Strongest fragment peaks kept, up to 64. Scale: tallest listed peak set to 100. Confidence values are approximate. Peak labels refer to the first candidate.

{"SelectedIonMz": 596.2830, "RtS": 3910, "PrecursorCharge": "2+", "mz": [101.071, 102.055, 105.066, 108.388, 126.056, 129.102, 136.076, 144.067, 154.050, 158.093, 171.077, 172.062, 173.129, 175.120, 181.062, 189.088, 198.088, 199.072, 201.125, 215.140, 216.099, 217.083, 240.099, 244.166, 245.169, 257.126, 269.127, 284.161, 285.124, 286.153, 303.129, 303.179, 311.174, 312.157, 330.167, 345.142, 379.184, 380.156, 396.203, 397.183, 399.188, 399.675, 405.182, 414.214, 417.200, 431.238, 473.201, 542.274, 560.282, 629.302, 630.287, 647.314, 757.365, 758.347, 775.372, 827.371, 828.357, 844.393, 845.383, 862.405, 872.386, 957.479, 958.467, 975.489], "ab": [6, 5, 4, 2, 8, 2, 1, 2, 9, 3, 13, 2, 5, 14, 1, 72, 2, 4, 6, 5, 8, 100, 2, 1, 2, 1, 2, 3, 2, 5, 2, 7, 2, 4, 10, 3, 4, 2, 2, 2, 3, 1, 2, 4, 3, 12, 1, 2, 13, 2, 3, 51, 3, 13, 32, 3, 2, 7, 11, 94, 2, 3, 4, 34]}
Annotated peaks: 175.120 [y1]; 303.179 [y2]; 431.238 [y3]; 560.282 [y4]; 647.314 [y5]; 775.372 [y6]; 862.405 [y7]; 975.489 [y8]; 217.083 [b2]; 330.167 [b3]; 417.200 [b4]; 158.093 [y1-17]; 286.153 [y2-17]; 414.214 [y3-17]; 542.274 [y4-18]; 629.302 [y5-18]; 630.287 [y5-17]; 757.365 [y6-18]; 758.347 [y6-17]; 379.184 [y6-18(2+)]; 844.393 [y7-18]; 845.383 [y7-17]; 957.479 [y8-18]; 958.467 [y8-17]; 199.072 [b2-18]; 312.157 [b3-18]; 399.188 [b4-18]; 189.088 [a2]; 173.129 [int. LS-28]; 198.088 [int. SQ-18]; 201.125 [int. LS]; 216.099 [int. SQ]; 257.126 [int. QQ]; 303.129 [int. SQS]; 345.142 [int. QSE]; 473.201 [int. QSEQ]; 101.071 [Imm-Q]; 102.055 [Imm-E]
Candidate sequences:
1. SELSQSEQQR (99%)
Elemental formula: C46H78N16O21
Calculated monoisotopic mass: 1190.5527 Da
Mass error: -1.1 ppm
Share of listed intensity explained: 88%
Bonds covered: 8 of 9
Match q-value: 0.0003
Observed mass: 1190.551 Da

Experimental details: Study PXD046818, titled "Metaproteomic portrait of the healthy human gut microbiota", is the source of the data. Fecal samples from existing datasets; LC-MS/MS data-dependent label-free acquisition on Orbitrap instruments, no subcellular or offline peptide fractionation; preparation per original studies. Recorded for this sample: organism: human gut metagenome; material: feces; clinical group: healthy. Protein digestion was performed with trypsin. Tandem mass spectra were obtained on orbitrap by means of HCD fragmentation.